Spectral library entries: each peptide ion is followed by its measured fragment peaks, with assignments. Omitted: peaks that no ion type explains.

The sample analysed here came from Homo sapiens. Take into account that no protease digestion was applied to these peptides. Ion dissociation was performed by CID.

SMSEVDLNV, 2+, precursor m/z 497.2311
191.085=4 [a2]
201.123=1 [internal-EV-CO]
215.103=3 [y2-NH3]
219.080=5 [b2]
228.134=5 [internal-LN]
229.118=2 [internal-EV]
232.129=16 [y2]
343.161=5 [internal-DLN]
344.145=1 [internal-EVD]
345.213=18 [y3]
417.144=8 [b4-H2O]
435.155=13 [b4]
442.231=5 [y4-H2O]
443.213=8 [y4-NH3]
460.241=100 [y4]
506.228=3 [a5]
516.213=21 [b5-H2O]
534.223=100 [b5]
541.300=1 [y5-H2O]
542.284=2 [y5-NH3]
559.309=15 [y5]
631.240=2 [b6-H2O]
649.251=28 [b6]
688.352=2 [y6]
744.324=6 [b7-H2O]
757.373=3 [y7-H2O]
762.334=23 [b7]
775.384=15 [y7]
858.368=6 [b8-H2O]
859.352=12 [b8-NH3]
876.372=24 [b8]
Estimated confidence: 99%

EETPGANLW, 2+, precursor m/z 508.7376
200.140=2 [internal-NL-CO]
205.097=35 [y1]
228.135=3 [internal-NL]
241.082=2 [b2-H2O]
259.093=2 [b2]
318.181=17 [y2]
342.130=36 [b3-H2O]
360.141=38 [b3]
414.214=1 [y3-H2O]
415.197=2 [y3-NH3]
432.225=45 [y3]
486.240=1 [y4-NH3]
499.733=4 [precursor-H2O++]
500.235=4 [precursor-H2O++ 13C]
560.282=1 [y5]
567.242=12 [b6-H2O]
585.252=49 [b6]
640.311=5 [y6-NH3]
657.337=100 [y6]
681.285=1 [b7-H2O]
682.273=1 [b7-NH3]
699.296=10 [b7]
794.370=11 [b8-H2O]
795.360=9 [b8-NH3]
812.380=67 [b8]
Estimated confidence: 99%

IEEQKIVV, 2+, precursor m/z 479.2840
215.139=20 [a2]
217.155=17 [y2]
243.134=40 [b2]
341.254=6 [internal-KIV]
344.181=9 [a3]
371.212=9 [b6++]
372.177=5 [b3]
411.739=6 [b7-H2O++]
412.233=10 [b7-NH3++]
420.745=63 [b7++]
458.334=6 [y4]
500.235=6 [b4]
586.394=10 [y5]
628.329=12 [b5]
697.427=7 [y6-H2O]
715.436=75 [y6]
741.416=71 [b6]
840.483=100 [b7]
Estimated confidence: 99%